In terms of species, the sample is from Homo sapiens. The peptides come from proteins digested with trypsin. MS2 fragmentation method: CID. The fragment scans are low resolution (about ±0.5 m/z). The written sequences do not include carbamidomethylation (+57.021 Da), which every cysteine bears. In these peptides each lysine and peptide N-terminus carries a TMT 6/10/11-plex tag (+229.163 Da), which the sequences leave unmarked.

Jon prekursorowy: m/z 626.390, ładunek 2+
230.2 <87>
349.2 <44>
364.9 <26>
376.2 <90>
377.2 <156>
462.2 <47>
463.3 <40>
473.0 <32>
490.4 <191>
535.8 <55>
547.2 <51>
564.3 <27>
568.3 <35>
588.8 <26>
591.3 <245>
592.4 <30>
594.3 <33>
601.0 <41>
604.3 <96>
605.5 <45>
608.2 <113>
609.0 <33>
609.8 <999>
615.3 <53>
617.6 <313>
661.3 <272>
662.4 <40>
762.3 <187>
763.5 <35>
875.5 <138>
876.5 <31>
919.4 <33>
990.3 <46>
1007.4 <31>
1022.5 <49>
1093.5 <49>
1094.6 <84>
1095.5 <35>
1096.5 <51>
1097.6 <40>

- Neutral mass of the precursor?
  Take the m/z, subtract 1.00728, multiply what remains by 2, and you get 1250.765 Da.

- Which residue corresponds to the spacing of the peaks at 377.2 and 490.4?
  The interval measures 113.2 and matches leucine or isoleucine (L/I), residue mass 113.1.

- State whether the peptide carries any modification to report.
  Negative.

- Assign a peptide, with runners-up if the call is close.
  1. FITPTSK, 95%

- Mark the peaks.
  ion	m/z
a(1)	349.2
y(1)	376.2
b(1)	377.2
a(2)	462.2
y(2)	463.3
b(2)	490.4
y(3)-NH3	547.2
y(3)	564.3
b(3)	591.3
b(3) isotope	592.4
prec-H2O++	617.6
y(4)	661.3
y(4) isotope	662.4
y(5)	762.3
y(5) isotope	763.5
y(6)	875.5
b(6)	876.5

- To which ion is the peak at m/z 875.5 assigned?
  The peak at m/z 875.5 is assigned to y(6), which represents the last 6 residues (ITPTSK), charge 1+.

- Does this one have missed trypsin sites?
  No missed cleavages.

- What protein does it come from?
  Syntaxin-binding protein 3 (STXBP3, O00186), residues 80 to 86.

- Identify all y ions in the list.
  y1, y2, y3, y4, y5 and y6.